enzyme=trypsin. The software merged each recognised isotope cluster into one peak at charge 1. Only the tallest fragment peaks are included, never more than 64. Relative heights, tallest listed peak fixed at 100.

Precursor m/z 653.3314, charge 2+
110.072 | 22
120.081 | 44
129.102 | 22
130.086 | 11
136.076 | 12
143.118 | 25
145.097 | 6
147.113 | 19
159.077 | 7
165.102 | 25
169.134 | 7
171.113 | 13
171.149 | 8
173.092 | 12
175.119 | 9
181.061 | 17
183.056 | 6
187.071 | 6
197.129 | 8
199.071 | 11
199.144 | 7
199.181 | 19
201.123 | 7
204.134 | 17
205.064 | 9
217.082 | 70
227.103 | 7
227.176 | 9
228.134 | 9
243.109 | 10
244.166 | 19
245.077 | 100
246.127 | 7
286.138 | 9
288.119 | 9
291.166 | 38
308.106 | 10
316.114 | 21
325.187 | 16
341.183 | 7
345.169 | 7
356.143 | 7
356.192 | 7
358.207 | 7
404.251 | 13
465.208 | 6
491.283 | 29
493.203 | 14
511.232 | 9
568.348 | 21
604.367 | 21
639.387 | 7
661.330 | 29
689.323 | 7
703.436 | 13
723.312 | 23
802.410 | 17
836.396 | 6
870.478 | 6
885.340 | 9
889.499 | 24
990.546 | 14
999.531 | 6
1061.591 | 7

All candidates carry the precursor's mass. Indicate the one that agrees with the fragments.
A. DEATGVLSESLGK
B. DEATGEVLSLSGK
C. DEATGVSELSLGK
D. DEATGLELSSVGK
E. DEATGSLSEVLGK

The answer is B, DEATGEVLSLSGK. Matched fragment ions of the b and y series: 8 for A, 12 for B, 8 for C, 7 for D and 7 for E.

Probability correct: 99%
Annotated peaks: 245.077 is b2 | 217.082 is a2 | 291.166 is y3 | 491.283 is y5 | 889.499 is y9 | 129.102 is y1-18 | 316.114 is b3 | 604.367 is y6 | 147.113 is y1 | 204.134 is y2 | 990.546 is y10 | 703.436 is y7 | 404.251 is y4 | 173.092 is AT internal | 130.086 is y1-17 | 286.138 is GEV internal | 288.119 is a3 | 1061.591 is y11 | 201.123 is LS internal | 159.077 is TG internal | 145.097 is AT-28 internal | 187.071 is GE internal